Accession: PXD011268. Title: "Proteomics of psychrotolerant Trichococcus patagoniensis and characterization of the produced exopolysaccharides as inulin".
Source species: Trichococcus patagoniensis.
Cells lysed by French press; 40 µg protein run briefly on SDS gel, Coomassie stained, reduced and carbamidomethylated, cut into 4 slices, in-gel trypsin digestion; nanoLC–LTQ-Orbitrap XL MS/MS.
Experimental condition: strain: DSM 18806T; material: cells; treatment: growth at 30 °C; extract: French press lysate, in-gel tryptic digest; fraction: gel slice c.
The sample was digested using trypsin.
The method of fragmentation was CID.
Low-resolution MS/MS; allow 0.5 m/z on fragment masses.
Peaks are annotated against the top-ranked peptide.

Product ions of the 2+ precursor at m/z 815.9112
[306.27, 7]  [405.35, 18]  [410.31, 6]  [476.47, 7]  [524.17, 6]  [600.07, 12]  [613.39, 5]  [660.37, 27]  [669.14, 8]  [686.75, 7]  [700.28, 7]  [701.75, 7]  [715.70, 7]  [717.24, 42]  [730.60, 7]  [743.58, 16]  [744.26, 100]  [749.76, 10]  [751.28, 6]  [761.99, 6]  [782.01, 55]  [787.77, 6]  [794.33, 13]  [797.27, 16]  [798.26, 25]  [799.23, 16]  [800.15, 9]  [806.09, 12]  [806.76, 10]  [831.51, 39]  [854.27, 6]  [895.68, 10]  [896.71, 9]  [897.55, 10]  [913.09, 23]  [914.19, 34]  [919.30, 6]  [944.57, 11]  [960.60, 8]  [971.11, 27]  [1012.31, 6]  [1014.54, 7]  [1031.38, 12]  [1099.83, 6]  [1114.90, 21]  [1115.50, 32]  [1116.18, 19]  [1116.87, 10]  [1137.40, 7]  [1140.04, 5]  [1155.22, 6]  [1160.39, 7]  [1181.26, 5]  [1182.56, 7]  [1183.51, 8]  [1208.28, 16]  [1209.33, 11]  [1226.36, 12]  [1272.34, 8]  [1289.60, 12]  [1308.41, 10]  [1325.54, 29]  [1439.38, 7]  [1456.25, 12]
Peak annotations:
mz,ion
306.27,y2
660.37,y6
717.24,y7
831.51,y8
944.57,y9
1031.38,y10
1160.39,y11
1289.60,y12
701.75,y13^2
600.07,b5
914.19,b8
971.11,b9
1226.36,b12
1325.54,b13
700.28,y7-17
669.14,b6-18
1137.40,b11-18
1308.41,b13-17
806.76,precursor-18^2
Call: DLIEESINGPSAVMR
Estimated confidence: very strong
Monoisotopic mass: 1629.8032 Da; Mass error: +2.8 ppm; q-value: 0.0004; Protein match: V/A-type H+-transporting ATPase subunit C (C8U37_101252, A0A2T5IRG5); Taxon: Trichococcus patagoniensis; Neutral mass: 1629.808 Da; Residues the ladder does not order: D1-L2, P10-A12, M14-R15